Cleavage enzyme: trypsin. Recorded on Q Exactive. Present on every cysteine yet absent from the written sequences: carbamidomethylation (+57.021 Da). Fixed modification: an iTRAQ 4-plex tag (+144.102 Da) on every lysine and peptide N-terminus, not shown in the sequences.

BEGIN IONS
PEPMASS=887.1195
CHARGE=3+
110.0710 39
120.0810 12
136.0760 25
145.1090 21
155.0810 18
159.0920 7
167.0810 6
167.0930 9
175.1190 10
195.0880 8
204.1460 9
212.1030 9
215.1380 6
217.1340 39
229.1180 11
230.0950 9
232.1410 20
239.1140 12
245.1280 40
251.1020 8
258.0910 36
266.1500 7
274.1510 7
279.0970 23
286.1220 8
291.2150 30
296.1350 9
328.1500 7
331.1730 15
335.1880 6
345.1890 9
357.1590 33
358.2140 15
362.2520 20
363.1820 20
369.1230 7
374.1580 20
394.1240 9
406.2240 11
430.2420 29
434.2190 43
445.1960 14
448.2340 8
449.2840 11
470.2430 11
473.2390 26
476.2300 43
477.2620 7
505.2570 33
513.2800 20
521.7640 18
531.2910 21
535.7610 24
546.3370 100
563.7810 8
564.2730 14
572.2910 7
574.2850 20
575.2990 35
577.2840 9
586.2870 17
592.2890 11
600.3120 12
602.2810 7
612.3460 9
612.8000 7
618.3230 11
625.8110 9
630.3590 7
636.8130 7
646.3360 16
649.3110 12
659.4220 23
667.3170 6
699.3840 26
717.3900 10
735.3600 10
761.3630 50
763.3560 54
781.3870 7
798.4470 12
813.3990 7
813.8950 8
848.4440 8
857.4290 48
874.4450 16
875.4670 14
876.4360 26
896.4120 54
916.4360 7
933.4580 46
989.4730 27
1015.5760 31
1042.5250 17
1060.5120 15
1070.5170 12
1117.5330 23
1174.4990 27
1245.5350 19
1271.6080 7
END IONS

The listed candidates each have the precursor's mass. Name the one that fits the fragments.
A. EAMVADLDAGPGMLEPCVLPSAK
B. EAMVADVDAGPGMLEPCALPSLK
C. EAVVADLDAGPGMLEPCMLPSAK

Option A: EAMVADLDAGPGMLEPCVLPSAK.

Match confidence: very strong
Fragment assignments: 291.2150: y1, 362.2520: y2, 449.2840: y3, 546.3370: y4, 659.4220: y5, 1015.5760: y8, 274.1510: b1, 345.1890: b2, 476.2300: b3, 575.2990: b4, 646.3360: b5, 761.3630: b6, 874.4450: b7, 989.4730: b8, 1060.5120: b9, 1117.5330: b10, 1271.6080: b12, 448.2340: a3, 212.1030: int GPG, 286.1220: int PGM, 357.1590: int PCV, 470.2430: int PCVL, 145.1090: whole tag